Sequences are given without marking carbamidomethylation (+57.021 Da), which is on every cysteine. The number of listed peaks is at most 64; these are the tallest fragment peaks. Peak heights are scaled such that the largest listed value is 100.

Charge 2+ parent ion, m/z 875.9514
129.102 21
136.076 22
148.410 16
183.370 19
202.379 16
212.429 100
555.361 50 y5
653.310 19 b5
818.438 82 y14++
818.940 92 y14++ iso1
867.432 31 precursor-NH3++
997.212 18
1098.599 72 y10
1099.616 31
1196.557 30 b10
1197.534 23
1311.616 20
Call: DSFFRPSVMEPILGR
Certainty: 0.60
Precursor neutral mass: 1749.888 Da

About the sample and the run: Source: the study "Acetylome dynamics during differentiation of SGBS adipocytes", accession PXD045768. The sample is from Homo sapiens. Sample details: strain: SGBS; material: differentiating adipocytes (cells); treatment: adipogenic differentiation; extract: acetyl-lysine immunoaffinity enriched peptides. Digestion was done with trypsin. Instrument = Q Exactive HF.